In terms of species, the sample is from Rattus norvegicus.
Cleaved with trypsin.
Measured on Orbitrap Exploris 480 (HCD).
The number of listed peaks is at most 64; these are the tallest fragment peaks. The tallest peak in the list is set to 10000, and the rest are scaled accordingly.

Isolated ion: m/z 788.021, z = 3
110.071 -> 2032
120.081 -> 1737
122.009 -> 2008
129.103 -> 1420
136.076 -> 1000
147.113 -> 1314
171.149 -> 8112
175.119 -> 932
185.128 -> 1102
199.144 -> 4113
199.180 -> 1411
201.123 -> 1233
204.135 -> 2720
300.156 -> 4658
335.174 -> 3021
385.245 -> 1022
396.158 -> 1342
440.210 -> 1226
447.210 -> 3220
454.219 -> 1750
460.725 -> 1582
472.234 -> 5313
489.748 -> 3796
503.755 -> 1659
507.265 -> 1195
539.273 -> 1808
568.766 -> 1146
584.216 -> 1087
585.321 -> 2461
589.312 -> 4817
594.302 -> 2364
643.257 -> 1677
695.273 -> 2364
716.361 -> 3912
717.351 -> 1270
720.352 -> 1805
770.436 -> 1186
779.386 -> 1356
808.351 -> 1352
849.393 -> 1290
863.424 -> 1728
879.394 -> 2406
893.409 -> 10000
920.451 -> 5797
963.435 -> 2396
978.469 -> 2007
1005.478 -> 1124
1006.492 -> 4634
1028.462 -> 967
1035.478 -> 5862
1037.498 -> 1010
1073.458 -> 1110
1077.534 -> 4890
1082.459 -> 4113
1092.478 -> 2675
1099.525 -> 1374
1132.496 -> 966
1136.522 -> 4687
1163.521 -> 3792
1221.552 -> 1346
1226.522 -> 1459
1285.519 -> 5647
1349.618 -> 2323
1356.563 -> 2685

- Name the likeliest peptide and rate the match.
  VVGGGHSPSDIAC[+45.9877]TDGFMIHMGK
Match probability: 0.99
Other candidates: n/a

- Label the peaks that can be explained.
  H immonium 110.071; F immonium 120.081; y1-H2O 129.103; y1 147.113; a2 171.149; internal IA 185.128; b2 199.144; y2 204.135; internal DIA 300.156; y3 335.174; b10(2+) 447.210; y8(2+) 460.725; y4 472.234; b11(2+) 503.755; b6 507.265; b12(2+) 539.273; y10(2+) 568.766; y5 585.321; b7 594.302; y11(2+) 643.257; y6 716.361; y7 863.424; b10 893.409; y8 920.451; b11 1006.492; y9 1035.478; y21-H2O(2+) 1073.458; b12 1077.534; y21(2+) 1082.459; y10 1136.522; b13 1226.522; y11 1285.519; y12 1356.563

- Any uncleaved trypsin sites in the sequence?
  It has none.

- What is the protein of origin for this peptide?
  L-gulonolactone oxidase (Gulo, P10867), residues 49 to 71.

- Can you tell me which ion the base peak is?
  m/z 893.409 corresponds to b10, i.e. the first 10 residues (VVGGGHSPSD), charge 1+.